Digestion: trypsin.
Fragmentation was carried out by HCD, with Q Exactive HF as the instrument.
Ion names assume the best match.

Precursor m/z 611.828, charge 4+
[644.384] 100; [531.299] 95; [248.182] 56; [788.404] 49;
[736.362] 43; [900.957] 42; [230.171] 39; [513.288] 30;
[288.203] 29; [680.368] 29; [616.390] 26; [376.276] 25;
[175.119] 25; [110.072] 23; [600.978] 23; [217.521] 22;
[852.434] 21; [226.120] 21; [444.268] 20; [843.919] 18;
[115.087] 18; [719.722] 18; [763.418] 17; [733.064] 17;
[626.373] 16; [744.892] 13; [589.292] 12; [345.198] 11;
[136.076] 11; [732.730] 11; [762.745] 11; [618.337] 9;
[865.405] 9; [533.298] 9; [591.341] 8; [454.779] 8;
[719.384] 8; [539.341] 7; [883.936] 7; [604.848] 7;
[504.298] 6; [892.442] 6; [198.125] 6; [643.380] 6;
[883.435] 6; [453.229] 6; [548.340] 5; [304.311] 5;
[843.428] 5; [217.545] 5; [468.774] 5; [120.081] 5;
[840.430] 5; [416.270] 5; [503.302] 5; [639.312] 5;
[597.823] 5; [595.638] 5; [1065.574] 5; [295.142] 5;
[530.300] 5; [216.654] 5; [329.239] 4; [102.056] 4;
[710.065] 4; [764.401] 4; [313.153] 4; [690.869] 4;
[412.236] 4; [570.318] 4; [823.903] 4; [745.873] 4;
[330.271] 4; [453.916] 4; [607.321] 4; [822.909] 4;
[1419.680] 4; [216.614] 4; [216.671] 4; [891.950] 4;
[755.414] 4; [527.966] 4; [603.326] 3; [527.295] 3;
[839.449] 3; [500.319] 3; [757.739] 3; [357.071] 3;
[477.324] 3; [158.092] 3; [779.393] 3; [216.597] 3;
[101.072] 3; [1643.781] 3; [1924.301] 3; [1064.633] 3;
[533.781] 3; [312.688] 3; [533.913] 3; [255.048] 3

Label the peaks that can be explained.
175.119 is y1 +R; 453.229 is y3 +FM; 639.312 is y4 +W; 736.362 is y5 +P; 865.405 is y6 +E; 680.368 is y8(2+) +HK[TMT6plex]; 453.916 is y8(3+); 744.892 is y9(2+) +E; 788.404 is y10(2+) +S; 852.434 is y11(2+) +Q; 900.957 is y12(2+) +P; 600.978 is y12(3+); 345.198 is b1 +[TMT6plex]-D; 444.268 is b2 +V; 531.299 is b3 +S; 644.384 is b4 +L; 527.295 is b10(3+); 570.318 is b11(3+) +E; 158.092 is y1-17; 603.326 is y7-17(2+); 779.393 is y10-18(2+); 843.428 is y11-18(2+); 843.919 is y11-17(2+); 891.950 is y12-18(2+); 892.442 is y12-17(2+); 513.288 is b3-18; 626.373 is b4-18; 416.270 is a2; 503.302 is a3; 616.390 is a4; 607.321 is p-18(4+); 198.125 is internal PQ-28; 226.120 is internal PQ; 295.142 is internal PQS-18; 313.153 is internal PQS; 101.072 is imm(Q); 102.056 is imm(E); 110.072 is imm(H); 120.081 is imm(F); 230.171 is whole tag

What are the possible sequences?
[TMT6plex]-DVSLPQSEHK[TMT6plex]EPWFMR
ID confidence: 0.99

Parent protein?
Ganglioside-induced differentiation-associated protein 1-like 1 (Gdap1l1, B4F774), residues 87 to 102.

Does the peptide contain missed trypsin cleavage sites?
The chain stayed uncut after K10, which makes 1.

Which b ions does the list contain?
b1, b2, b3, b4, b10 and b11.

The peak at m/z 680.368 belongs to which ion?
m/z 680.368 is y8(2+): the last 8 residues (HKEPWFMR), charge 2+.